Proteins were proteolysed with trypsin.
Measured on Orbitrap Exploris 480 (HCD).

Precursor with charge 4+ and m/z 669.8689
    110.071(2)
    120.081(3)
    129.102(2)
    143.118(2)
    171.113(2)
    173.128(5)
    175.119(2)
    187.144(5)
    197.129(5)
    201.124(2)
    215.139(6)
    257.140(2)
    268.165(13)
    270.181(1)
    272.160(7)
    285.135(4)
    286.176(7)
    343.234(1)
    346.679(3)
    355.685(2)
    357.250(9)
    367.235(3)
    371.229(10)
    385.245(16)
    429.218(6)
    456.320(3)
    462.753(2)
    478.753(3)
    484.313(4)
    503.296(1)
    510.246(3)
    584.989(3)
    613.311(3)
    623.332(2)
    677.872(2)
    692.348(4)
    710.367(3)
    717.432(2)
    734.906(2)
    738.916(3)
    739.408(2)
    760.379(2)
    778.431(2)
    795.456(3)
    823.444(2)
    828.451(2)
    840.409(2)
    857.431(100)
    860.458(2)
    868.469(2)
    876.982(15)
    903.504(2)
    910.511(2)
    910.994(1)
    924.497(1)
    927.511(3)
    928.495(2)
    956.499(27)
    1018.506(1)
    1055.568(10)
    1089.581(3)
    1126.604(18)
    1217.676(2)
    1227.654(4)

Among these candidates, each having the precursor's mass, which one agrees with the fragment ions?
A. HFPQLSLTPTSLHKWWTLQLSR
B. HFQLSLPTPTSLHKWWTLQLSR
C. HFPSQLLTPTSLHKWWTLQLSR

HFPQLSLTPTSLHKWWTLQLSR, option A. The counts of b and y ions that match are 19 for A, 16 for B and 17 for C.

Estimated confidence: firm
Labelled peaks: 110.071 is immonium H | 120.081 is immonium F | 175.119 is y1 | 257.140 is a2 | 285.135 is b2 | 346.679 is b6-18^2 | 355.685 is b6^2 | 462.753 is b8^2 | 503.296 is y4 | 510.246 is b4 | 584.989 is y14^3 | 623.332 is b5 | 677.872 is y10^2 | 692.348 is b6-18 | 710.367 is b6 | 717.432 is y6 | 795.456 is a7 | 823.444 is b7 | 828.451 is y13^2 | 868.469 is y14-17^2 | 876.982 is y14^2 | 903.504 is y7 | 924.497 is b8 | 927.511 is y15^2 | 1089.581 is y8 | 1217.676 is y9